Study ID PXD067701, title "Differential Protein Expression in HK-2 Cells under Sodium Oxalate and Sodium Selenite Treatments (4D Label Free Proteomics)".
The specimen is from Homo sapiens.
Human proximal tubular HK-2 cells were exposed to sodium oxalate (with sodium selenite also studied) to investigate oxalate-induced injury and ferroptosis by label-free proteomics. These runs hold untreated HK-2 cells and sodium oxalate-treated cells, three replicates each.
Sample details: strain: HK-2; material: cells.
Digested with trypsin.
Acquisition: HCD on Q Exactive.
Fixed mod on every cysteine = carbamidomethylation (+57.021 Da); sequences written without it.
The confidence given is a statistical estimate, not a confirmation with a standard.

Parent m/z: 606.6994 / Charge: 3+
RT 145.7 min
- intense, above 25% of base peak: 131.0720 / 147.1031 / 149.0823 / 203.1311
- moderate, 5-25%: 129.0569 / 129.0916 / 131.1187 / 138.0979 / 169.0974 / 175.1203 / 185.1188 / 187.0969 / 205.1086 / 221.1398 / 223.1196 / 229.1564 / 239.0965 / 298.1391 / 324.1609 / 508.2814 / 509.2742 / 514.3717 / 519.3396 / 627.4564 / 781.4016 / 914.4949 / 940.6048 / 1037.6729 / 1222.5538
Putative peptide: LCPPELAPAELLLLLR
Confidence: probable
Molecular formula: C84H144N20O22S | Theoretical neutral mass: 1817.0485 Da | Error: +15.3 ppm | Intensity explained: 13% | Bond coverage: 4 of 15 | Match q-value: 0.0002 | Protein: BLOC-2 complex member HPS6 (HPS6, Q86YV9) | Neutral mass: 1817.076 Da | Residues the ladder does not order: L1-A7, P8-L11
Assignments:
- 1037.6729: y9
- 514.3717: y4
- 627.4564: y5
- 175.1203: y1
- 519.3396: y9^2